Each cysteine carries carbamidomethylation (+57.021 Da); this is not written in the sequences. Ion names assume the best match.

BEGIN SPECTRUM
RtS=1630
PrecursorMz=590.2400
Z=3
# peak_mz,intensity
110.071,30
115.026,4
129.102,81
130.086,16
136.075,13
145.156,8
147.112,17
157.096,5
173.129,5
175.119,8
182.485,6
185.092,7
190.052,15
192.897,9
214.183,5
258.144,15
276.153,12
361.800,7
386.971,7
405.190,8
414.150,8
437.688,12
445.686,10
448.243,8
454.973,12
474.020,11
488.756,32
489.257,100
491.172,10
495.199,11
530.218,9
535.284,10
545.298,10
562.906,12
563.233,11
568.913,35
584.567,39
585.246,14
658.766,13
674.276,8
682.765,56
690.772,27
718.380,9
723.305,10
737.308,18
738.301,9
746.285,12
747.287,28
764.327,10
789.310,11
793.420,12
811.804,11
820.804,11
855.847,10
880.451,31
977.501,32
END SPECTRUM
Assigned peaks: 147.112 = y(1) +K, 276.153 = y(2) +E, 405.190 = y(3) +E, 737.308 = y(6) +SNM, 437.688 = y(7)++ +H, 495.199 = y(8)++ +D, 820.804 = y(13)++, 682.765 = b(11)++, 747.287 = b(12)++ +E, 811.804 = b(13)++ +E, 129.102 = y(1)-H2O, 130.086 = y(1)-NH3, 258.144 = y(2)-H2O, 584.567 = parent-NH3+++, 491.172 = internal PYDD, 110.071 = imm. H, 136.075 = imm. Y
Peptide: KM(ox)EPYDDHSNMEEK (very likely)
Precursor error: -5.6 ppm
Protein: HAUS augmin-like complex subunit 6 (HAUS6, Q7Z4H7)
Position in protein: 217-230
Order not fixed by the main ion series: M2-D6, S9-M11

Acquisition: Sample species: Homo sapiens. Protein digestion was performed with trypsin. Dissociation method: HCD.